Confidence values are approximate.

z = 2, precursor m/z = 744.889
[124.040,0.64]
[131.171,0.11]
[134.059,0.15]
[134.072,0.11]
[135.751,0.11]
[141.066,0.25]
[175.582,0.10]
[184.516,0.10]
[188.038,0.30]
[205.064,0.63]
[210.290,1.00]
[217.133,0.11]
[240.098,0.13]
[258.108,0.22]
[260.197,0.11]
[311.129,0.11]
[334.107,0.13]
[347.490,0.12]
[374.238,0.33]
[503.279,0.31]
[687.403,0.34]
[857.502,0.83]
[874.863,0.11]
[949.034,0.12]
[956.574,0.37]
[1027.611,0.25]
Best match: GM[Oxidation]EQAVAVAIENLK [almost certain]
Monoisotopic mass: 1487.7654 Da
Bonds covered: 9 of 13
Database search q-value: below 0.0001
Precursor neutral mass: 1487.763 Da
Stretches of unproven order: G1-M2, A7-V8, A9-I10, L13-K14
Interpreted peaks:
| m/z | ion |
|---|---|
| 260.20 | y2 |
| 374.24 | y3 |
| 503.28 | y4 |
| 687.40 | y6 |
| 857.50 | y8 |
| 956.57 | y9 |
| 1027.61 | y10 |
| 205.06 | b2 |
| 334.11 | b3 |
| 141.07 | b2-64 |
| 240.10 | EQ-18 internal |
| 258.11 | EQ internal |

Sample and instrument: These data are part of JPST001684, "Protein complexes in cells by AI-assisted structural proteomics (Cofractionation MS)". The sample material stems from Bacillus subtilis subsp. subtilis str. 168. Recorded for this sample: strain: 168. The proteins underwent trypsin digestion. The instrument was Q Exactive.